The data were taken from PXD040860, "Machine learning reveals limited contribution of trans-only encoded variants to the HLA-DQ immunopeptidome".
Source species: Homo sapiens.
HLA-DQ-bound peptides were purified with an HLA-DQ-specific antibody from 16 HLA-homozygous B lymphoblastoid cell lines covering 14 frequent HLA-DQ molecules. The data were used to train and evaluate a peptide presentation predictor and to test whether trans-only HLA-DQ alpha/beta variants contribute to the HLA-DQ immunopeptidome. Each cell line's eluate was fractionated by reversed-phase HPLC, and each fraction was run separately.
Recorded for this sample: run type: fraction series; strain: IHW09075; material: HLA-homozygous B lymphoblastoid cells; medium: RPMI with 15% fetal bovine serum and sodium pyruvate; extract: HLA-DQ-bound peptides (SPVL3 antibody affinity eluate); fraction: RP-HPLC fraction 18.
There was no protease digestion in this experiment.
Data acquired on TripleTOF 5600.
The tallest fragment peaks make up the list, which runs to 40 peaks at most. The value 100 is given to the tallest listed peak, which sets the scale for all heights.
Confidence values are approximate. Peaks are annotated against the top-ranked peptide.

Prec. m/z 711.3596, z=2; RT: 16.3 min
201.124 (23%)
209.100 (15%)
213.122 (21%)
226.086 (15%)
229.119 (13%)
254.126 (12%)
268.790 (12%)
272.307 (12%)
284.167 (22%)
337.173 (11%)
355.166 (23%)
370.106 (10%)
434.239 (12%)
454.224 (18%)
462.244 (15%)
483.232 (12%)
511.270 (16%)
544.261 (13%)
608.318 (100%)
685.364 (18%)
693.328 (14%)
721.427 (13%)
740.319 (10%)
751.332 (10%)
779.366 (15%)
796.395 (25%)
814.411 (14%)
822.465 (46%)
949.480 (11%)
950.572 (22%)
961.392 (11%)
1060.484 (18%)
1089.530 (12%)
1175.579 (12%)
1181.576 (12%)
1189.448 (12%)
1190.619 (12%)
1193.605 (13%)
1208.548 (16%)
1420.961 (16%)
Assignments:
mz,ion
201.124,a2
229.119,b2
355.166,y3
454.224,y4
462.244,internal-PGVAH
511.270,y5
608.318,y6
721.427,y7
796.395,b7-H2O
814.411,b7
822.465,y8
1175.579,y11-H2O
1193.605,y11
Likeliest peptide: DLDQQTLPGVAHQ [99%]
PTMs: none
Molecular formula: C60H96N18O22
Calculated monoisotopic mass: 1420.6947 Da
Error: +7.0 ppm
Matched intensity: 47%
Bond coverage: 7 of 12
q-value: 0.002
Protein match: Anion exchange protein 2 (SLC4A2, P04920)
Neutral mass: 1420.705 Da
Order not fixed by the main ion series: D1-L2, D3-Q5, A11-Q13